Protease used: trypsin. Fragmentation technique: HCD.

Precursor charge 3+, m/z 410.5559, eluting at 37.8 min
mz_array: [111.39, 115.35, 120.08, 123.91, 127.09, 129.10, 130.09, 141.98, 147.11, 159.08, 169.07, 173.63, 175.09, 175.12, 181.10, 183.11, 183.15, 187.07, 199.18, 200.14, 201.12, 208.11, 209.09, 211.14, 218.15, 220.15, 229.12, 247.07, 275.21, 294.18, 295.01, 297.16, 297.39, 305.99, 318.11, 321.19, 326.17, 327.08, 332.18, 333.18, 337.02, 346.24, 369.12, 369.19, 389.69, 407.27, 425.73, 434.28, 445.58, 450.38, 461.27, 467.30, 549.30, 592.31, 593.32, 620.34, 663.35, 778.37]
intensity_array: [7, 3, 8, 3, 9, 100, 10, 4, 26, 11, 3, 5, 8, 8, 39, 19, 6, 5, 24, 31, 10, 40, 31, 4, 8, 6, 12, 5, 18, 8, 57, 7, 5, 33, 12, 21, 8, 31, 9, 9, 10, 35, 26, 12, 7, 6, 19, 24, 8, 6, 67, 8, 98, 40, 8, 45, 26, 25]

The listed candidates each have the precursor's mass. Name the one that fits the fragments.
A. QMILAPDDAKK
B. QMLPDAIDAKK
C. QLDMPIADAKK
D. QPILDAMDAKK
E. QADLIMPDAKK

(D)
Matched b and y fragment ions: 5 for A, 5 for B, 5 for C, 10 for D and 5 for E.

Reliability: confident, 99%
Peaks accounted for: 129.10: y1-18 | 130.09: y1-17 | 147.11: y1 | 159.08: internal DA-28 | 173.63: y3^2+ | 183.15: internal PI-28 | 187.07: internal DA | 200.14: internal AK | 201.12: internal LD-28 | 208.11: b2-18 | 209.09: b2-17 | 211.14: internal PI | 229.12: internal LD | 247.07: internal MD | 275.21: y2 | 318.11: internal DAM | 321.19: b3-18 | 332.18: y6^2+ | 346.24: y3 | 389.69: y7^2+ | 434.28: b4-18 | 461.27: y4 | 549.30: b5-18 | 592.31: y5 | 620.34: b6-18 | 663.35: y6 | 778.37: y7